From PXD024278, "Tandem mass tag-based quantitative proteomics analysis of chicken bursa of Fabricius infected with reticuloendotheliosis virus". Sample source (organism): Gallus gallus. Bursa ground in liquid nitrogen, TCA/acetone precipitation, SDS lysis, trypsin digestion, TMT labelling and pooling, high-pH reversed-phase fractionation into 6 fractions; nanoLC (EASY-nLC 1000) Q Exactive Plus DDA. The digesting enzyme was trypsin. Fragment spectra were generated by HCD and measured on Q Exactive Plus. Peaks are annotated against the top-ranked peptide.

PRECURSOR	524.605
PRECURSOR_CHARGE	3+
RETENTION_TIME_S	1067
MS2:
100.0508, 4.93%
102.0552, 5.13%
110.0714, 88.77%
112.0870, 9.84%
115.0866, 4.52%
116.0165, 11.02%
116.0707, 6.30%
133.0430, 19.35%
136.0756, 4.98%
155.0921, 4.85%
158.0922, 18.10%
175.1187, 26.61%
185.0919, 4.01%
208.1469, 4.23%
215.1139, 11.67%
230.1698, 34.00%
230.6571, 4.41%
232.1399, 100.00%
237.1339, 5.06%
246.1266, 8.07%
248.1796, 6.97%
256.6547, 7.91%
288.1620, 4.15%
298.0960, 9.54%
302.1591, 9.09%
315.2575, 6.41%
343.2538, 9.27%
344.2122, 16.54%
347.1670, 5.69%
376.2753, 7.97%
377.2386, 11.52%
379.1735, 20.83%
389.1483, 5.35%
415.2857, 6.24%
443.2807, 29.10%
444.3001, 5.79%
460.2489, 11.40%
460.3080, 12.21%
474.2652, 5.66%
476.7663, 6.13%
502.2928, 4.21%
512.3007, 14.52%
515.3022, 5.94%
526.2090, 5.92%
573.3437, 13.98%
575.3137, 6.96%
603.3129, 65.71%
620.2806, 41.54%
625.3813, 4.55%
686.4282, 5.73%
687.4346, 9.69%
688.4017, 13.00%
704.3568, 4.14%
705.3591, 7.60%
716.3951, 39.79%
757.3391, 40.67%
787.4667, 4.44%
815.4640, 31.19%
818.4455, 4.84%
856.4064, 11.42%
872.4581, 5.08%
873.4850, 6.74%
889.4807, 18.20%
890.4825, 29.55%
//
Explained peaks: y1 +R at 175.1187, y2 +G at 232.1399, y3 +D at 347.1670, y4 +L at 460.2489, y5 +C(cam) at 620.2806, y6 +H at 757.3391, y6 2+ at 379.1735, y7 +V at 856.4064, b1 +(tmt)-N at 344.2122, b2 +V at 443.2807, b3 +C(cam) at 603.3129, b4 +I at 716.3951, b5 +V at 815.4640, b6 2+ +H at 476.7663, y1-NH3 at 158.0922, y2-NH3 at 215.1139, a2 at 415.2857, a3 at 575.3137, a4 at 688.4017, a5 at 787.4667, int. VH at 237.1339, int. HC(cam) at 298.0960, int. C(cam)LD at 389.1483, int. HC(cam)LD at 526.2090, imm H at 110.0714, imm R-NH3 at 112.0870, imm C(cam) at 133.0430, cleaved tag at 230.1698
Suggested sequence: (tmt)-NVC(cam)IVHC(cam)LDGR, near certain
Formula: C62[13C]4H111N20[15N]O19S2; Calculated monoisotopic mass: 1570.7911 Da; Share of listed intensity explained: 71%; Bonds covered: 10 of 10; Source protein: Cyclin-G-associated kinase (GAK, A0A8V0YRN4); Location: 533-543; Neutral mass: 1570.793 Da; Order taken from the database: none
Likely interfering peptide: (tmt)-LTELEGR (2+, m/z 523.81): b2 at 444.3001, y4 at 474.2652, b3 at 573.3437, b4 at 686.4282, y6 at 704.3568